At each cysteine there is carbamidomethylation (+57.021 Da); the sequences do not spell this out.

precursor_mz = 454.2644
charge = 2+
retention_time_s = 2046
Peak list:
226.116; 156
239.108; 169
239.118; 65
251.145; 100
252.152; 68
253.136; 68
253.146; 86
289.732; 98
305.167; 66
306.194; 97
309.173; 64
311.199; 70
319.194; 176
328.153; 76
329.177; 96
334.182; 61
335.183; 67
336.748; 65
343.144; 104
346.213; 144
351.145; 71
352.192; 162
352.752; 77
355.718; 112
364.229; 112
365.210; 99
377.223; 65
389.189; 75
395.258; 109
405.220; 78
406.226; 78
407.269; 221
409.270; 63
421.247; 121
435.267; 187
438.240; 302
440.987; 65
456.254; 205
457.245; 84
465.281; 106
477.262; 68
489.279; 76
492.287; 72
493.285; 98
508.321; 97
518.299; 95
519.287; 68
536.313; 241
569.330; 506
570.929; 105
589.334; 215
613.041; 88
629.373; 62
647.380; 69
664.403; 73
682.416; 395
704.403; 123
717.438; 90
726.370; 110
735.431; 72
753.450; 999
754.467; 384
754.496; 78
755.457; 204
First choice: GPALIHTAK
Chance of being right: 0.99
Other possibilities: nothing close
Matched intensity: 44%; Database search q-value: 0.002; Measured neutral mass: 906.514 Da; Specificity: one end was not made by the enzyme; Residues whose order the peaks leave open: G1-P2, T7-K9
What each peak is:
b3+: 226.116
y3+: 319.194
internal IHT-H2O: 334.182
internal IHT: 352.192
internal LIH: 364.229
y7++: 377.223
internal PALI: 395.258
internal ALIH: 435.267
y4-H2O+: 438.240
y4+: 456.254
y5+: 569.330
b6+: 589.334
y6-H2O+: 664.403
y6+: 682.416
y7-H2O+: 735.431
y7+: 753.450

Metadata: Sample details: organism: Macaca fascicularis; material: sperm. Proteolysis was carried out with trypsin. Which instrument? timsTOF Pro.